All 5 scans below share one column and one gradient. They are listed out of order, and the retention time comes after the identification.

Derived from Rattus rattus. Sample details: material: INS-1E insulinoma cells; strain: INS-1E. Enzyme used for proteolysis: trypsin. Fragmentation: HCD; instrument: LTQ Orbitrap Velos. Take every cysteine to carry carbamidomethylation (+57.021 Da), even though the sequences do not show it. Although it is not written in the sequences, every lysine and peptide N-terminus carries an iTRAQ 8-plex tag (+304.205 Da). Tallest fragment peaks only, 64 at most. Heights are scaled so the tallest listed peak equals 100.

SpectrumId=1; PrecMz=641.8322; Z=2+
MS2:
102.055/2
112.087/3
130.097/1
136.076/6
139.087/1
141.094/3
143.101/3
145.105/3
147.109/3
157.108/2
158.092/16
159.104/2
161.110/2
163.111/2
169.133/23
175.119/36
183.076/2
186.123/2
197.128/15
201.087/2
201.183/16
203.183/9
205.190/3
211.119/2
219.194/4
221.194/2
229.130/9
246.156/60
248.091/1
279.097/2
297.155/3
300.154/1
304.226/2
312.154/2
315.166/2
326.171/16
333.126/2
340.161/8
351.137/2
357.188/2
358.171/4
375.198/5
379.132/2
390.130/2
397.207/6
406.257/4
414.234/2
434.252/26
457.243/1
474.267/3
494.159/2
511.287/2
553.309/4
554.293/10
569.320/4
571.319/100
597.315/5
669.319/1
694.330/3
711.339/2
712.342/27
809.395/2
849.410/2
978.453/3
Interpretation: EYDPVEAR, 99%
Peak annotations: 571.319 is y(5), 246.156 is y(2), 175.119 is y(1), 712.342 is b(3), 434.252 is b(1), 169.133 is int. PV-CO, 326.171 is int. PVE, 158.092 is y(1)-NH3, 197.128 is int. PV, 554.293 is y(5)-NH3, 229.130 is y(2)-NH3, 136.076 is imm. Y, 397.207 is int. PVEA, 597.315 is b(2), 375.198 is y(3), 358.171 is y(3)-NH3, 553.309 is y(5)-H2O, 569.320 is a(2), 406.257 is a(1), 112.087 is imm. R-NH3, 694.330 is b(3)-H2O, 474.267 is y(4), 279.097 is int. YD, 102.055 is imm. E, 157.108 is y(1)-H2O, 183.076 is int. EA-H2O, 201.087 is int. EA, 849.410 is y(7), 312.154 is int. DPV, 357.188 is y(3)-H2O, 809.395 is b(4), 300.154 is int. VEA, 457.243 is y(4)-NH3, 669.319 is y(6)-NH3
Eluted at 24.3 min

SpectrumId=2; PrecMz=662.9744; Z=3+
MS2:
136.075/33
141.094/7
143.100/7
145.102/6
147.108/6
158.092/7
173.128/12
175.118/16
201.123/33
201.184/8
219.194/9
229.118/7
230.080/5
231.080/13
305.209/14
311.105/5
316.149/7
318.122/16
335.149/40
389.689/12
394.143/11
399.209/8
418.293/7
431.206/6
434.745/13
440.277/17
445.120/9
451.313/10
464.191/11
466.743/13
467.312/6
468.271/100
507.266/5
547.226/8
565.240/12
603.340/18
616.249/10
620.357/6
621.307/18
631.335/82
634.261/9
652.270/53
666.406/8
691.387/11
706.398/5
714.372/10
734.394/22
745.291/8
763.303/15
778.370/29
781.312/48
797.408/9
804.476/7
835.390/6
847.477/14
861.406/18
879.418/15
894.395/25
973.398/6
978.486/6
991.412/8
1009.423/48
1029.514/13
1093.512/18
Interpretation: YYM[Oxidation]TVDIESTECR, 99%
Peak annotations: 468.271 is b(1), 631.335 is b(2), 652.270 is y(5), 1009.423 is y(8), 781.312 is y(6), 335.149 is y(2), 201.123 is int. TV, 136.075 is imm. Y, 778.370 is b(3), 894.395 is y(7), 1093.512 is b(6), 861.406 is b(4)-H2O, 603.340 is a(2), 440.277 is a(1), 175.118 is y(1), 318.122 is y(2)-NH3, 879.418 is b(4), 763.303 is y(6)-H2O, 305.209 is tag ion, 1029.514 is b(6)-CH4SO, 565.240 is y(4), 173.128 is int. TV-CO, 464.191 is y(3), 714.372 is b(3)-CH4SO, 634.261 is y(5)-H2O, 547.226 is y(4)-H2O, 991.412 is y(8)-H2O, 316.149 is int. TVD, 158.092 is y(1)-NH3, 229.118 is int. DI, 431.206 is int. IEST, 978.486 is b(5), 311.105 is int. YM[Oxidation]
Eluted at 42.1 min

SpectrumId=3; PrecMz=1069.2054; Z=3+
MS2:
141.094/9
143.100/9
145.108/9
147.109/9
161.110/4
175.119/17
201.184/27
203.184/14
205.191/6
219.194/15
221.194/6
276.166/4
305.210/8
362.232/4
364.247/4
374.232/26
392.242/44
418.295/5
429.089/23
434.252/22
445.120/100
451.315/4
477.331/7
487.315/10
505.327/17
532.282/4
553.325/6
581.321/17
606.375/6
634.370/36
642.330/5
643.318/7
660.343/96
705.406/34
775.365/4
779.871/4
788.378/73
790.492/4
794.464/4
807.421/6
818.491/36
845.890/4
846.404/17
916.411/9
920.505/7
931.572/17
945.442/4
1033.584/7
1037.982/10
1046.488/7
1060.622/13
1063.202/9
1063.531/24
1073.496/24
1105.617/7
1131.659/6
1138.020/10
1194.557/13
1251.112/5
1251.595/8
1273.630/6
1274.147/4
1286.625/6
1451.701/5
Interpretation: SIEALLEAGQAQDSQASRAEADQQQTR, 99%
Peak annotations: 660.343 is y(5), 788.378 is y(14)++, 392.242 is b(1), 634.370 is b(3), 818.491 is b(5), 705.406 is b(4), 1073.496 is y(20)++, 1063.531 is p-NH3+++, 175.119 is y(1), 931.572 is b(6), 846.404 is y(7), 505.327 is b(2), 1194.557 is y(22)++, 1060.622 is b(7), 1037.982 is y(19)++, 1138.020 is y(21)++, 487.315 is b(2)-H2O, 1063.202 is p-H2O+++, 305.210 is tag ion, 1251.595 is y(23)++ iso1, 477.331 is a(2), 1046.488 is y(9), 643.318 is y(5)-NH3, 1286.625 is y(24)++, 606.375 is a(3), 1273.630 is b(22)++, 1131.659 is b(8), 1251.112 is y(23)++, 642.330 is y(5)-H2O, 845.890 is y(15)++, 945.442 is y(17)++, 775.365 is y(6), 779.871 is y(14)-NH3++, 1274.147 is b(22)++ iso1, 532.282 is y(4), 790.492 is a(5), 364.247 is a(1), 276.166 is y(2)
Eluted at 51.6 min

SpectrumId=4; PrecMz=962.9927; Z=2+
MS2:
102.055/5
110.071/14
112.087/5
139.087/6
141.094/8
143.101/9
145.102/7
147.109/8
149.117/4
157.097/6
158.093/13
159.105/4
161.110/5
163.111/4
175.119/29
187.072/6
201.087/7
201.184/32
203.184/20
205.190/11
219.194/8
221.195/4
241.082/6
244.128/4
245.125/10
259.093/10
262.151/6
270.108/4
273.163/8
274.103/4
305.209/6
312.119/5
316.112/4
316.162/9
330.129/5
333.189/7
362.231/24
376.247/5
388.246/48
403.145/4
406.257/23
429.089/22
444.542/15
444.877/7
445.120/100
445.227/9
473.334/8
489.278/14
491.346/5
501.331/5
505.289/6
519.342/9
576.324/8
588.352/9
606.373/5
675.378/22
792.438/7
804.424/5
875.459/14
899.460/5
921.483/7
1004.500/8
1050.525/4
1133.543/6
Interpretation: TLSGEEEAESVGVASR, 99%
Peak annotations: 175.119 is y(1), 406.257 is b(1), 675.378 is y(7), 875.459 is y(9), 489.278 is y(5), 158.093 is y(1)-NH3, 245.125 is y(2)-NH3, 519.342 is b(2), 588.352 is y(6), 316.162 is y(3)-NH3, 1004.500 is y(10), 792.438 is b(5), 333.189 is y(3), 921.483 is b(6), 262.151 is y(2), 1133.543 is y(11), 305.209 is tag ion, 112.087 is imm. R-NH3, 606.373 is b(3), 330.129 is int. EEA, 501.331 is b(2)-H2O, 312.119 is int. EEA-H2O, 804.424 is y(8), 102.055 is imm. E, 491.346 is a(2), 1050.525 is b(7), 274.103 is int. SGE, 316.112 is int. GEE, 244.128 is int. SVG, 403.145 is int. SGEE
Eluted at 38.5 min

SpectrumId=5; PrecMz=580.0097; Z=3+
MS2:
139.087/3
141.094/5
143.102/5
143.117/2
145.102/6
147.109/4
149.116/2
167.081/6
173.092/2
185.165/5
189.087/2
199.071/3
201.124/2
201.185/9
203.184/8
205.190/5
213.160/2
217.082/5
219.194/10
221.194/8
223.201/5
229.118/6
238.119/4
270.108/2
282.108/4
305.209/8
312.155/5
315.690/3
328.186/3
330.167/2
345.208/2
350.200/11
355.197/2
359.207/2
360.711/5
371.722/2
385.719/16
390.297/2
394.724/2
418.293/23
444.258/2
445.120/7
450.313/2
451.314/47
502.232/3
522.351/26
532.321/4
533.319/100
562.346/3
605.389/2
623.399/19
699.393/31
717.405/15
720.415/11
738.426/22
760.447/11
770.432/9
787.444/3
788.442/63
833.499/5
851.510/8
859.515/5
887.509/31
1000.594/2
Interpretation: LDPSAVLDTAK, 99%
Peak annotations: 533.319 is b(2), 788.442 is b(5), 451.314 is y(1), 699.393 is b(4)-H2O, 887.509 is b(6), 522.351 is y(2), 418.293 is b(1), 738.426 is y(4), 623.399 is y(3), 717.405 is b(4), 720.415 is y(4)-H2O, 760.447 is a(5), 770.432 is b(5)-H2O, 851.510 is y(5), 305.209 is tag ion, 229.118 is int. LD, 833.499 is y(5)-H2O, 312.155 is int. LDT-H2O, 360.711 is y(4)-H2O++, 217.082 is int. DT, 859.515 is a(6), 185.165 is int. VL-CO, 199.071 is int. DT-H2O, 328.186 is int. VLD, 201.124 is int. LD-CO, 1000.594 is b(7), 390.297 is a(1), 213.160 is int. VL, 355.197 is int. PSAV, 330.167 is int. LDT, 189.087 is int. DT-CO, 173.092 is int. TA, 605.389 is y(3)-H2O
Eluted at 48.7 min